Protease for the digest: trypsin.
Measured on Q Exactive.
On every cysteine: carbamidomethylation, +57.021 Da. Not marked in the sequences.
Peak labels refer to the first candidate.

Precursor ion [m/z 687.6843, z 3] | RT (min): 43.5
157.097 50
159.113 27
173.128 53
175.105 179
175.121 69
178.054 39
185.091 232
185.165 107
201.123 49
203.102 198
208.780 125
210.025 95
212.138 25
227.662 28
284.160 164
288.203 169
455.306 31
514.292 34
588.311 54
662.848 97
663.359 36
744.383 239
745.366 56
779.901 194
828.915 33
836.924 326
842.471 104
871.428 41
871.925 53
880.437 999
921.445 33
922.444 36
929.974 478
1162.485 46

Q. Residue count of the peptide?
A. Residue count: 18.

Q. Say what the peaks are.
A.
* 175.121 = y1
* 288.203 = y2
* 514.292 = y4
* 842.471 = y7
* 662.848 = y11(2+)
* 744.383 = y12(2+)
* 779.901 = y13(2+)
* 836.924 = y14(2+)
* 880.437 = y15(2+)
* 929.974 = y16(2+)
* 203.102 = b2
* 871.428 = y15-18(2+)
* 871.925 = y15-17(2+)
* 185.091 = b2-18
* 284.160 = b3-18
* 175.105 = a2
* 173.128 = internal TV-28
* 201.123 = internal TV

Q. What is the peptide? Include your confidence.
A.
1. TTVSNAYNRPDQLSPELR [99%]

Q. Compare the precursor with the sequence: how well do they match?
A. The m/z should be 687.6835 in theory, so the error is +1.2 ppm.

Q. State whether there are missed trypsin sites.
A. Count: 0.

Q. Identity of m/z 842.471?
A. It is y7 at m/z 842.471: the last 7 residues (QLSPELR), charge 1+.

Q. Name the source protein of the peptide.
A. LacI family transcriptional regulator (RAM_44640, A0A9R0P732), residues 4 to 21.